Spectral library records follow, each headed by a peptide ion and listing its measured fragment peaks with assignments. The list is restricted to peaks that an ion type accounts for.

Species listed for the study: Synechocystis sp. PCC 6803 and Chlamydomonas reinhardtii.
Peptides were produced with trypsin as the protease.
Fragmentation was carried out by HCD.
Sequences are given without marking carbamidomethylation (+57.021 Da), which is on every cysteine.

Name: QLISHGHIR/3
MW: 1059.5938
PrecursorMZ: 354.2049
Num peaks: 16
175.118 18 y1
195.087 10 HG internal
197.103 11 SH-CO internal
213.134 15 y3++
214.156 14 a2
225.098 30 SH internal
241.645 28 y4++
288.203 17 y2
310.175 35 y5++
348.200 53 parent-H2O+++
410.232 17 y7++
424.257 11 b4-H2O
425.261 17 y3
482.282 100 y4
619.339 22 y5
706.375 19 y6
Posterior probability: 99%

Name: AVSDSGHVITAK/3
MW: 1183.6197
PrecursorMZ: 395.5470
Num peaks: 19
129.102 23 y1-H2O
130.086 15 y1-NH3
143.118 100 a2
147.112 22 y1
171.112 20 b2
175.071 8 SD-CO internal
203.066 19 SD internal
218.150 9 y2
282.119 7 SGH internal
319.197 11 y3
381.187 5 SGHV internal
406.734 24 y8++
432.280 8 y4
464.251 8 y9++
507.764 23 y10++
531.349 14 y5
668.406 5 y6
725.429 6 y7
812.459 6 y8
Posterior probability: 99%

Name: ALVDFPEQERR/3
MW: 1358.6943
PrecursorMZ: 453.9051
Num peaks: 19
120.081 18 F immonium
157.133 65 a2
175.118 12 y1
185.128 25 b2
215.102 9 VD internal
294.662 6 y4++
331.219 11 y2
399.197 16 y6-NH3++
407.711 35 y6++
472.732 6 y7-NH3++
481.245 100 y7++
529.754 4 y8-H2O++
538.758 39 y8++
588.292 54 y9++
640.299 6 PEQER internal
644.834 7 y10++
700.340 4 y5-NH3
797.390 13 y6-NH3
814.414 8 y6
Posterior probability: 99%

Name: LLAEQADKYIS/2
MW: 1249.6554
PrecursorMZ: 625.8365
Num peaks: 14
136.076 45 Y immonium
173.092 12 AE-CO internal
199.180 100 a2
201.086 13 AE internal
219.135 13 y2
227.175 63 b2
298.210 11 b3
510.291 13 y4
555.318 10 b5
696.353 13 y6
869.472 32 b8
953.454 12 y8
1024.496 13 y9
1032.533 44 b9
Posterior probability: 99%